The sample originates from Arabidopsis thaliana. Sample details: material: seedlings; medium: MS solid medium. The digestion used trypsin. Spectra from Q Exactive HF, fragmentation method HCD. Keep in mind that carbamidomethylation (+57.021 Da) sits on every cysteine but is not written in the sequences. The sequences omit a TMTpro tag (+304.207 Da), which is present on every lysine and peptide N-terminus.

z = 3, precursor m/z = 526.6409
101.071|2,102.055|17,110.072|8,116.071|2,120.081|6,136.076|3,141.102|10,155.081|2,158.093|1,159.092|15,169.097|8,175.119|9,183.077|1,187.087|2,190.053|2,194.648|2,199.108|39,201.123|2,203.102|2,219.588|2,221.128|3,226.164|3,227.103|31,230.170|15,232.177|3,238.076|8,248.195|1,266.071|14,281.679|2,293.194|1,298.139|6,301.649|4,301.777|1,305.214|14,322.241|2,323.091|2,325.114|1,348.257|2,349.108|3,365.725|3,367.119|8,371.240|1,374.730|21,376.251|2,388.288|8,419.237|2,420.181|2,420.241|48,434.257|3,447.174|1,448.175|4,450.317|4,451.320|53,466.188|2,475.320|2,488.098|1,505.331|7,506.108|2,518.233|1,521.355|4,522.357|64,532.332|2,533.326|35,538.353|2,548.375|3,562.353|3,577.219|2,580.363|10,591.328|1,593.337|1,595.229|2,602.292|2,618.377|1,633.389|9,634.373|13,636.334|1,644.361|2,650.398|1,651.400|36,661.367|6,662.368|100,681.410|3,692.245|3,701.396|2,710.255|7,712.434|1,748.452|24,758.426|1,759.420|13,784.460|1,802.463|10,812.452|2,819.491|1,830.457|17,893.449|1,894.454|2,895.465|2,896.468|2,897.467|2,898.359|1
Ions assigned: {"451.320": "y(1)+ +K", "226.164": "y(1)++", "522.357": "y(2)+ +A", "651.400": "y(3)+ +E", "748.452": "y(4)+ +P", "374.730": "y(4)++", "819.491": "y(5)+ +A", "420.241": "b(1)+ +D", "533.326": "b(2)+ +I", "662.368": "b(3)+ +E", "759.420": "b(4)+ +P", "830.457": "b(5)+ +A", "633.389": "y(3)-H2O+", "365.725": "y(4)-H2O++", "802.463": "y(5)-NH3+", "644.361": "b(3)-H2O+", "812.452": "b(5)-H2O+", "505.331": "a(2)+", "634.373": "a(3)+", "141.102": "PA-CO internal", "169.097": "PA internal", "199.108": "EP-CO internal", "227.103": "EP internal", "298.139": "EPA internal", "102.055": "imm(E)", "305.214": "whole tag"}
Assignment: DIEPAPEAK (confidence 99%)
Molecular formula: C58[13C]14H118N12[15N]4O22
Calculated monoisotopic mass: 1576.8958 Da
Precursor error: +3.2 ppm
Share of listed intensity explained: 71%
Bond coverage: 8 of 8
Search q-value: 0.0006
Order not fixed by the main ion series: none